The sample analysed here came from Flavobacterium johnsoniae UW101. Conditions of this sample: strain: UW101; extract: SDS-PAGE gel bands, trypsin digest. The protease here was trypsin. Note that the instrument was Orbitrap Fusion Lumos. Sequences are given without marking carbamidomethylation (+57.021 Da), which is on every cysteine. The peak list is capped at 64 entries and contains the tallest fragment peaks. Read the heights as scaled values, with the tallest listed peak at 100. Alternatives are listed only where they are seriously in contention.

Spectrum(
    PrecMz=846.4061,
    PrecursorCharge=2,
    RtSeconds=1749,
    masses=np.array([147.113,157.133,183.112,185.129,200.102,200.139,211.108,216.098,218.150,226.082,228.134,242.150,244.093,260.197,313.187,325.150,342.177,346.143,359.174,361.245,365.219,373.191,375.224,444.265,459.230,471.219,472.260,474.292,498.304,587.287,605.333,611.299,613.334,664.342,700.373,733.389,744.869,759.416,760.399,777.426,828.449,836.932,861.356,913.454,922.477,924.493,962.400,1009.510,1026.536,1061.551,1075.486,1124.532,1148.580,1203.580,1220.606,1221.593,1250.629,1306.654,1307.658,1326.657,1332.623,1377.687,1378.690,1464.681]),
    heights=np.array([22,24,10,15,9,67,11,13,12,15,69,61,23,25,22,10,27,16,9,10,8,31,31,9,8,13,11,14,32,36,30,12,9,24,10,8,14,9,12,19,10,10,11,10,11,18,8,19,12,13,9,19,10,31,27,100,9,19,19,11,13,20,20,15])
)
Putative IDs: {"NLNEPN(+0.98)SYFNHTLK": "98%"}
Chemical formula: C75H110N20O25
Calculated monoisotopic mass: 1690.7951 Da
Mass error: +1.5 ppm
Explained intensity: 45%
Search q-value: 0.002
Protein match: cellulase (Fjoh_1022, A5FL64)
Residues: 349-362
Order not shown by the fragments: N1-L2, F9-N10
Assignments:
  147.113 y1
  200.139 a2
  211.108 b2-NH3
  216.098 NE-CO internal
  226.082 NE-H2O internal
  228.134 b2
  244.093 NE internal
  260.197 y2
  325.150 b3-NH3
  342.177 b3
  361.245 y3
  471.219 b4
  498.304 y4
  611.299 y10^2
  759.416 y6
  922.477 y7
  1009.510 y8
  1124.532 y9
  1203.580 y10-H2O
  1221.593 y10
  1332.623 y11-H2O
  1464.681 y12